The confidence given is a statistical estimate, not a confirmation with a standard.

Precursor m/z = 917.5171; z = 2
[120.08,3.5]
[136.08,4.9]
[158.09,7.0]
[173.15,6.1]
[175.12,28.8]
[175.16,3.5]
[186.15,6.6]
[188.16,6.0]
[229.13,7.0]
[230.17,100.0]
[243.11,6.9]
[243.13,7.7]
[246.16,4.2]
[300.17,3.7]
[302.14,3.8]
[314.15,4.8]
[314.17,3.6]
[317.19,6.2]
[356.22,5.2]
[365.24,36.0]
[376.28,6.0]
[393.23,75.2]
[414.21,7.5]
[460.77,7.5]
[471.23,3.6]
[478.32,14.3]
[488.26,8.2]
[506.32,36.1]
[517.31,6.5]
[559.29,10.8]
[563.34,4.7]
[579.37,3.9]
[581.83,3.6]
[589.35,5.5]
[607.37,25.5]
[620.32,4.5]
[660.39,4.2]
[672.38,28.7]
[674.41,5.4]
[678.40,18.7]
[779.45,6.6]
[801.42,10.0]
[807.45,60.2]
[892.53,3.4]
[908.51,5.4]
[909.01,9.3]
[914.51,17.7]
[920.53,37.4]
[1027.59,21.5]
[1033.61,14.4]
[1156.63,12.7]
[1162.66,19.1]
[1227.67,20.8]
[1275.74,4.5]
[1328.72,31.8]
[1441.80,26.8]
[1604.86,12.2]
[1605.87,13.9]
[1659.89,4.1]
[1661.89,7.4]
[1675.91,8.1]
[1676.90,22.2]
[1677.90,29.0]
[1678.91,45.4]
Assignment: [TMT6plex]-YLTAEILELAGNAAR - 99%
PTMs: a TMT 6/10/11-plex tag on the N-terminus | Calculated mass: 1833.0199 Da | Error: -0.1 ppm | Explained intensity: 79% | Backbone bonds with an ion: 13 of 14 | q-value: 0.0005 | Peptide ends: one end was not made by the enzyme
Annotation: 136.08 Y immonium, 158.09 y1-NH3, 175.12 y1, 229.13 y2-NH3, 230.17 intact tag, 243.11 internal AGN, 243.13 internal EI, 246.16 y2, 300.17 y3-NH3, 302.14 internal TAE, 314.15 internal AGNA, 314.17 internal AEI, 317.19 y3, 356.22 internal EIL, 365.24 a1, 393.23 b1, 414.21 y4-NH3, 471.23 y5-NH3, 478.32 a2, 488.26 y5, 506.32 b2, 559.29 y6, 579.37 a3, 589.35 b3-H2O, 607.37 b3, 660.39 b4-H2O, 672.38 y7, 678.40 b4, 779.45 a5, 801.42 y8, 807.45 b5, 892.53 a6, 908.51 precursor-H2O²⁺, 909.01 precursor-H2O²⁺ 13C, 914.51 y9, 920.53 b6, 1027.59 y10, 1033.61 b7, 1156.63 y11, 1162.66 b8, 1227.67 y12, 1275.74 b9, 1328.72 y13, 1441.80 y14

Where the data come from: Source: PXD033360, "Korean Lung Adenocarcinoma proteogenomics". Derived from Homo sapiens. Sample details: material: lung tissue; clinical group: never-smoker lung adenocarcinoma without EGFR or ALK alteration; extract: tryptic peptides, high-pH reversed-phase fraction, global proteome; fraction: 12. The digest was prepared with trypsin. Spectra were recorded on Q Exactive using HCD fragmentation.